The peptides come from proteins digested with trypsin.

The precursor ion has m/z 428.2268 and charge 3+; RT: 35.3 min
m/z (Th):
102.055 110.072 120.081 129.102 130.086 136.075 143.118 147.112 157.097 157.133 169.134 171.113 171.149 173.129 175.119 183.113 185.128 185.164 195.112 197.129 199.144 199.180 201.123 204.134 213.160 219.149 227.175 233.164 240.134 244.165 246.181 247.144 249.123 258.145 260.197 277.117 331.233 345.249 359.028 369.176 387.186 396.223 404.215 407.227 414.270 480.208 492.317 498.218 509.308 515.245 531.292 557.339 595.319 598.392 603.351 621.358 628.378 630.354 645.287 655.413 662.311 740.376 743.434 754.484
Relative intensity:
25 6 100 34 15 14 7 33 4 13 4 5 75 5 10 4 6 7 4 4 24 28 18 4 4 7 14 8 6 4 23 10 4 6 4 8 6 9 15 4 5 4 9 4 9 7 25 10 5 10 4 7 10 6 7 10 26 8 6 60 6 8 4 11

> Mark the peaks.
102.055 is imm E, 120.081 is imm F, 129.102 is y1-H2O, 130.086 is y1-NH3, 147.112 is y1, 173.129 is y3++, 240.134 is b2-H2O, 246.181 is y2, 249.123 is b4-H2O++, 258.145 is b2, 345.249 is y3, 369.176 is b3-H2O, 387.186 is b3, 492.317 is y4, 498.218 is b4-NH3, 515.245 is b4, 603.351 is y5-H2O, 621.358 is y5, 645.287 is b5-NH3, 662.311 is b5

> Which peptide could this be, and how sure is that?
{"KEEQFEFVVK": "secure"}

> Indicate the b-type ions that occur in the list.
b2, b3, b4 and b5.

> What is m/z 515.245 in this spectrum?
The peak at m/z 515.245 belongs to b4, i.e. the first 4 residues (KEEQ), charge 1+.

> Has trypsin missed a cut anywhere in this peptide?
No cut occurred after K1, so the count is 1.